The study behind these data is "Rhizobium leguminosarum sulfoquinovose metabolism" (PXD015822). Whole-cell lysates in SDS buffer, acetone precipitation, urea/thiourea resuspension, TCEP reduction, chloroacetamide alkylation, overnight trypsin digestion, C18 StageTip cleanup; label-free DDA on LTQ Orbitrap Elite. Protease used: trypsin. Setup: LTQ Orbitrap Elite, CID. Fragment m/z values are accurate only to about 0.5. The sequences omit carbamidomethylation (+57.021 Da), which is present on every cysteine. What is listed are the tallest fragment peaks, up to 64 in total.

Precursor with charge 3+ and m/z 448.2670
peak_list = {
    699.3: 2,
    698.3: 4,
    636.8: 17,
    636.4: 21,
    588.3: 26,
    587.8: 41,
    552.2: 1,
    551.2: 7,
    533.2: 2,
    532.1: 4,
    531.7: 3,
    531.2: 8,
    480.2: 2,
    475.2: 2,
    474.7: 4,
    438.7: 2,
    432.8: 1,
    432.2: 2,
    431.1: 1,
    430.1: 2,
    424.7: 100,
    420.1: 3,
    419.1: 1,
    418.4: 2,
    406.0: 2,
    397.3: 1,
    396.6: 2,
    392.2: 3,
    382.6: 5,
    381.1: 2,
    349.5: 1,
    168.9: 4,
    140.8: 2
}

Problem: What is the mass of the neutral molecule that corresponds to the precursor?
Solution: 1341.779 Da [(m/z − 1.00728) × 3].

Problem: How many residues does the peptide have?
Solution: A total of 12 residues.

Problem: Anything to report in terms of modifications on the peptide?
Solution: No modifications to list.

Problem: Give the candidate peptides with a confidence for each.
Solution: APLLHLFAVSFK
Assignment confidence: firm

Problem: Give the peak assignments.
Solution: 551.2 = y5; 698.3 = y6; 406.0 = y7(2+); 474.7 = y8(2+); 531.2 = y9(2+); 587.8 = y10(2+); 636.4 = y11(2+); 424.7 = y11(3+); 168.9 = b2; 396.6 = b7(2+); 432.2 = b8(2+); 552.2 = y5 M+1; 699.3 = y6 M+1

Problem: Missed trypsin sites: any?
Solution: No site was missed.